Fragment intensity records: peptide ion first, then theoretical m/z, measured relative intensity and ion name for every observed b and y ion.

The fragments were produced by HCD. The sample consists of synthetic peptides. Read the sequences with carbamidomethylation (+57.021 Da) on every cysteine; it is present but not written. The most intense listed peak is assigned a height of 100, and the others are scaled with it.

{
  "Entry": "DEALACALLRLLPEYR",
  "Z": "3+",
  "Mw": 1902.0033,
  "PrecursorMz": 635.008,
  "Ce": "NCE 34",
  "peaks": [[175.119,7,"y(1)"],[245.077,61,"b(2)"],[282.642,2,"y(4)(2+)"],[316.114,41,"b(3)"],[338.182,8,"y(2)"],[429.198,5,"b(4)"],[473.777,1,"y(7)(2+)"],[500.235,2,"b(5)"],[530.319,3,"y(8)(2+)"],[557.290,4,"b(10)(2+)"],[564.278,23,"y(4)"],[586.861,3,"y(9)(2+)"],[622.380,8,"y(10)(2+)"],[677.362,3,"y(5)"],[702.395,32,"y(11)(2+)"],[737.914,100,"y(12)(2+)"],[790.446,3,"y(6)"],[794.456,49,"y(13)(2+)"],[829.974,62,"y(14)(2+)"]]
}

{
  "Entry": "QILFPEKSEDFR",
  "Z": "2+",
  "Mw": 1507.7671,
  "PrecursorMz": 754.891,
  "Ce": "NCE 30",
  "peaks": [[175.119,4,"y(1)"],[242.150,29,"b(2)"],[322.187,64,"y(2)"],[355.234,25,"b(3)"],[437.214,3,"y(3)"],[502.302,4,"b(4)"],[504.243,22,"y(8)(2+)"],[577.777,13,"y(9)(2+)"],[634.320,7,"y(10)(2+)"],[653.289,7,"y(5)"],[690.862,3,"y(11)(2+)"],[781.384,8,"y(6)"],[910.427,5,"y(7)"],[1007.479,100,"y(8)"],[1154.548,29,"y(9)"],[1187.594,13,"b(10)"],[1267.632,26,"y(10)"]]
}

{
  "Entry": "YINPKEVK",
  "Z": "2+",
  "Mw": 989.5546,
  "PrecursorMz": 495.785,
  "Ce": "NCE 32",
  "peaks": [[147.113,45,"y(1)"],[246.181,18,"y(2)"],[277.155,45,"b(2)"],[300.689,5,"y(5)(2+)"],[357.711,24,"y(6)(2+)"],[375.224,15,"y(3)"],[391.198,16,"b(3)"],[414.253,13,"y(7)(2+)"],[503.319,13,"y(4)"],[600.372,82,"y(5)"],[714.414,100,"y(6)"],[745.388,16,"b(6)"],[827.499,16,"y(7)"],[844.456,9,"b(7)"]]
}

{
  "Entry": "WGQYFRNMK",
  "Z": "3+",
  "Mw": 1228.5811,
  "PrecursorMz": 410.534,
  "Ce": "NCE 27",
  "peaks": [[147.113,14,"y(1)"],[278.153,2,"y(2)"],[348.187,2,"y(5)(2+)"],[392.196,2,"y(3)"],[429.718,14,"y(6)(2+)"],[476.725,2,"b(7)(2+)"],[493.747,6,"y(7)(2+)"],[522.258,100,"y(8)(2+)"],[542.245,2,"b(8)(2+)"],[548.297,5,"y(4)"],[695.366,11,"y(5)"],[858.429,20,"y(6)"]]
}

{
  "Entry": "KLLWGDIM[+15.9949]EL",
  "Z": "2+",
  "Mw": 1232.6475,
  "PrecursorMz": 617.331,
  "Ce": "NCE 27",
  "peaks": [[132.102,24,"y(1)"],[242.186,7,"b(2)"],[261.145,20,"y(2)"],[355.270,37,"b(3)"],[408.180,33,"y(3)"],[413.745,4,"b(7)(2+)"],[487.262,36,"b(8)(2+)"],[521.264,6,"y(4)"],[541.350,43,"b(4)"],[551.784,29,"b(9)(2+)"],[598.371,7,"b(5)"],[636.291,2,"y(5)"],[693.312,11,"y(6)"],[713.398,31,"b(6)"],[826.482,80,"b(7)"],[879.392,31,"y(7)"],[973.518,100,"b(8)"],[992.476,7,"y(8)"],[1102.560,62,"b(9)"]]
}

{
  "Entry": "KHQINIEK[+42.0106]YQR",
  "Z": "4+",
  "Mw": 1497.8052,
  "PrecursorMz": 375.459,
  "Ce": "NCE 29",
  "peaks": [[175.119,77,"y(1)"],[266.161,14,"b(2)"],[303.178,98,"y(2)"],[311.177,13,"b(5)(2+)"],[367.719,16,"b(6)(2+)"],[394.220,10,"b(3)"],[432.240,21,"b(7)(2+)"],[466.241,100,"y(3)"],[507.304,13,"b(4)"],[621.347,37,"b(5)"],[636.346,28,"y(4)"],[734.431,17,"b(6)"],[765.389,10,"y(5)"],[863.473,9,"b(7)"]]
}

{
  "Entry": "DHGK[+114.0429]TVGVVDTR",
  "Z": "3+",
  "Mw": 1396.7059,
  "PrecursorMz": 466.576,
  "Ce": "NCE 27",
  "peaks": [[175.119,2,"y(1)"],[245.635,4,"y(4)(2+)"],[253.093,16,"b(2)"],[276.167,55,"y(2)"],[295.169,1,"y(5)(2+)"],[310.115,2,"b(3)"],[327.154,4,"b(5)(2+)"],[376.688,8,"b(6)(2+)"],[391.194,28,"y(3)"],[405.199,3,"b(7)(2+)"],[454.733,8,"b(8)(2+)"],[490.262,61,"y(4)"],[504.267,2,"b(9)(2+)"],[552.253,5,"b(4)"],[561.781,2,"b(10)(2+)"],[573.317,2,"y(10)(2+)"],[589.330,18,"y(5)"],[646.352,100,"y(6)"],[653.300,7,"b(5)"],[745.420,8,"y(7)"],[752.369,7,"b(6)"],[809.390,8,"b(7)"],[846.468,3,"y(8)"],[908.458,7,"b(8)"]]
}

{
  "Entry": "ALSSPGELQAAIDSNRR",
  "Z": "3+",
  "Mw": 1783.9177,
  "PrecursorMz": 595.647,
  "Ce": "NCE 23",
  "peaks": [[185.128,14,"b(2)"],[272.160,3,"b(3)"],[359.193,1,"b(4)"],[572.315,2,"y(10)(2+)"],[665.347,5,"y(12)(2+)"],[713.873,52,"y(13)(2+)"],[757.390,17,"y(14)(2+)"],[800.906,100,"y(15)(2+)"]]
}

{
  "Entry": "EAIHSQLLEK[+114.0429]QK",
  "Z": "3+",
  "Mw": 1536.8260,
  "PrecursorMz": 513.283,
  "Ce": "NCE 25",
  "peaks": [[147.113,4,"y(1)"],[201.087,2,"b(2)"],[259.158,1,"y(3)(2+)"],[275.171,8,"y(2)"],[323.680,4,"y(4)(2+)"],[333.664,3,"b(6)(2+)"],[380.222,12,"y(5)(2+)"],[390.206,6,"b(7)(2+)"],[436.764,3,"y(6)(2+)"],[446.748,2,"b(8)(2+)"],[451.230,1,"b(4)"],[511.269,1,"b(9)(2+)"],[517.309,34,"y(3)"],[544.309,2,"y(8)(2+)"],[612.838,7,"y(9)(2+)"],[632.338,2,"b(10)(2+)"],[646.352,100,"y(4)"],[666.321,14,"b(6)"],[669.380,9,"y(10)(2+)"],[696.367,1,"b(11)(2+)"],[704.899,5,"y(11)(2+)"],[759.436,37,"y(5)"],[779.405,25,"b(7)"],[872.520,5,"y(6)"],[892.489,4,"b(8)"],[1021.531,2,"b(9)"]]
}

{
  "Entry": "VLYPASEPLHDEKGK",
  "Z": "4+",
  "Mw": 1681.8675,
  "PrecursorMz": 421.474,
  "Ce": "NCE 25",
  "peaks": [[147.113,2,"y(1)"],[204.134,5,"y(2)"],[213.160,21,"b(2)"],[231.140,3,"y(4)(2+)"],[308.503,11,"y(8)(3+)"],[357.182,14,"y(6)(2+)"],[376.223,18,"b(3)"],[380.528,2,"y(10)(3+)"],[413.725,5,"y(7)(2+)"],[436.558,45,"y(12)(3+)"],[461.272,3,"y(4)"],[462.251,100,"y(8)(2+)"],[473.276,18,"b(4)"],[490.912,15,"y(13)(3+)"],[526.772,5,"y(9)(2+)"],[544.313,5,"b(5)"],[570.288,50,"y(10)(2+)"],[576.299,8,"y(5)"],[605.807,15,"y(11)(2+)"],[631.345,4,"b(6)"],[654.333,21,"y(12)(2+)"],[713.358,13,"y(6)"],[826.442,3,"y(7)"],[923.495,9,"y(8)"]]
}